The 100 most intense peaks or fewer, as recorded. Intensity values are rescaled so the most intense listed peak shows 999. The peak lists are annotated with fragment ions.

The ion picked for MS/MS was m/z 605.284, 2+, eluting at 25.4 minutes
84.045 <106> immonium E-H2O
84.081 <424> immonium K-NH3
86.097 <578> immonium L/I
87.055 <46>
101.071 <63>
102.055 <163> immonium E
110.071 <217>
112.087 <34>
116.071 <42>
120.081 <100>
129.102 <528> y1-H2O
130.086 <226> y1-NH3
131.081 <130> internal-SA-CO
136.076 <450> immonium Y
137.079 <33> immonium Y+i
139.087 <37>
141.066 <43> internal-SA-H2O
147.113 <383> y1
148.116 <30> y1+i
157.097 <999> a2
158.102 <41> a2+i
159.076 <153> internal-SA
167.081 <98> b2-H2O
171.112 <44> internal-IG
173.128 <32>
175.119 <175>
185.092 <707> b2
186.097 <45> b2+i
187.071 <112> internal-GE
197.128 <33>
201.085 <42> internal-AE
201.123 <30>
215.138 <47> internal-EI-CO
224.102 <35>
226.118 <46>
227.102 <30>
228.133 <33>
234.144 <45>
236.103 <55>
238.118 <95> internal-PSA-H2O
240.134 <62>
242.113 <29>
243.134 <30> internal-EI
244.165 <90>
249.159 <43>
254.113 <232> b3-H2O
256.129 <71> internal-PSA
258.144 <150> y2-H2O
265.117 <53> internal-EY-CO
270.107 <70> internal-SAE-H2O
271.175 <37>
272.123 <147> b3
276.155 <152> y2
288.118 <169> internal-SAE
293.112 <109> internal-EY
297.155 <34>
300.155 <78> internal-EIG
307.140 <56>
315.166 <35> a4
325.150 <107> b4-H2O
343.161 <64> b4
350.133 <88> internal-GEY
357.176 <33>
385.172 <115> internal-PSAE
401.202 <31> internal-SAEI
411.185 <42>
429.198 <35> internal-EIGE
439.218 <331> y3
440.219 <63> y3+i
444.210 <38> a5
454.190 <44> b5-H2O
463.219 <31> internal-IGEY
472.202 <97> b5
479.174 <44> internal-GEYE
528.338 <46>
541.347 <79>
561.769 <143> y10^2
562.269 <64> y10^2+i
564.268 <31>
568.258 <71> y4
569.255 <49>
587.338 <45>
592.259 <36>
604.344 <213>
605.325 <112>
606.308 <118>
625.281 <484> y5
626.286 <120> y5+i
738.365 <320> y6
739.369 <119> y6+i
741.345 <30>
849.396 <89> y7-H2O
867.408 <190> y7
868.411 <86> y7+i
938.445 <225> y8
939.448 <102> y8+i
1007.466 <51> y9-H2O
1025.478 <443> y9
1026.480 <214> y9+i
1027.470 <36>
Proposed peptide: SPSAEIGEYEK
Conf.: firm, 99%
Molecular formula: C52H80N12O21
Calculated monoisotopic mass: 1208.5561 Da
Backbone bonds with an ion: 10 of 10
Protein match: Lysophospholipase NTE1 (NTE1, Q04958)
Protein's organism: Saccharomyces cerevisiae

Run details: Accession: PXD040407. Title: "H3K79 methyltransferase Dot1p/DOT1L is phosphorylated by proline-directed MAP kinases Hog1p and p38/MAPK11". Organism: Saccharomyces cerevisiae. The sample: material: purified Dot1p protein (gel band). The proteins underwent trypsin digestion. The data come from Q Exactive HF.